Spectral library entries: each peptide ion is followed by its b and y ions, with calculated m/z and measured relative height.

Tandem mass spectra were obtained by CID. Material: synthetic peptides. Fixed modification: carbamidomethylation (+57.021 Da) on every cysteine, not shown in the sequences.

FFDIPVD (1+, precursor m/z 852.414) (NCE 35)
295.144	5	b2
330.166	100	y3
410.171	42	b3
443.250	4	y4
523.255	39	b4
558.277	2	y5
620.308	6	b5
705.345	3	y6
719.376	19	b6

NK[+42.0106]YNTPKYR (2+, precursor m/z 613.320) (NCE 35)
175.119	2	y1
285.156	46	b2
338.182	9	y2
389.714	1	y6(2+)
448.219	24	b3
466.277	5	y3
471.246	6	y7(2+)
526.264	4	b8(2+)
556.298	27	y8(2+)
562.262	9	b4
563.330	53	y4
663.310	8	b5
664.378	23	y5
760.362	3	b6
778.421	47	y6
888.457	1	b7
941.484	100	y7
1051.521	8	b8

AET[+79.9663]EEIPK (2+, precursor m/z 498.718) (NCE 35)
147.113	3	y1
201.087	23	b2
244.166	100	y2
357.250	21	y3
382.101	15	b3
463.199	8	y7(2+)
486.292	18	y4
511.144	2	b4
615.335	23	y5
640.186	22	b5
753.270	31	b6
796.349	48	y6
850.323	3	b7

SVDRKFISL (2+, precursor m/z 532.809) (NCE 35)
187.108	15	b2
219.134	53	y2
229.622	1	b4(2+)
293.669	2	b5(2+)
302.135	9	b3
304.194	1	y5(2+)
332.218	7	y3
367.203	22	b6(2+)
382.245	59	y6(2+)
423.745	70	b7(2+)
439.758	26	y7(2+)
458.236	45	b4
467.261	47	b8(2+)
479.286	4	y4
489.293	8	y8(2+)
586.331	38	b5
607.381	5	y5
733.399	36	b6
763.482	15	y6
846.483	100	b7
878.509	21	y7
933.515	4	b8

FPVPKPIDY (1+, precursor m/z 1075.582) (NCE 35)
344.197	1	b3
507.245	45	y4
569.345	13	b5
635.340	4	y5
732.393	100	y6
779.481	12	b7
831.461	9	y7
894.508	56	b8
928.514	3	y8